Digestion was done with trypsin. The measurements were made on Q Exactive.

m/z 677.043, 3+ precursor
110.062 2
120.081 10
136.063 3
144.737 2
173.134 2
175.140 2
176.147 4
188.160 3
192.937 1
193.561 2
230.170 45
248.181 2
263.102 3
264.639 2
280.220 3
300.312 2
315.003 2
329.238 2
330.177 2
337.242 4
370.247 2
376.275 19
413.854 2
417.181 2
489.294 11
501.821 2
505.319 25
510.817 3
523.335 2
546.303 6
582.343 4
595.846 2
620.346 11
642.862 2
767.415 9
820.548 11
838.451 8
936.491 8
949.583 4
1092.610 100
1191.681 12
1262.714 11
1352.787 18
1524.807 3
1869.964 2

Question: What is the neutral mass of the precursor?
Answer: 2028.107 Da; that is (m/z − 1.00728) times 3.

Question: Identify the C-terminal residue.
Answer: Lysine, K.

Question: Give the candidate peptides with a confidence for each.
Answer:
- (tmt)-K(tmt)NFEDVAFDEK(tmt) (confident)

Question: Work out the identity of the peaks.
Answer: 1092.610 -> b5 | 230.170 -> cleaved tag | 505.319 -> y2 | 376.275 -> y1 | 1191.681 -> b6 | 620.346 -> y3 | 489.294 -> b4++ | 1262.714 -> b7 | 820.548 -> a3 | 120.081 -> F immonium | 767.415 -> y4 | 838.451 -> y5 | 1524.807 -> b9 | 263.102 -> int(FD)

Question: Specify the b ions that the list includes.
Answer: b4, b5, b6, b7 and b9.

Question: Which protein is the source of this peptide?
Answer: Protein disulfide-isomerase (P4HB, P07237), residues 375 to 385.

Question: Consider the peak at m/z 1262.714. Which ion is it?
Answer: The peak at m/z 1262.714 comes from b7, that is, the first 7 residues (KNFEDVA), charge 1+.

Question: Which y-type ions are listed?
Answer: y1, y2, y3, y4 and y5.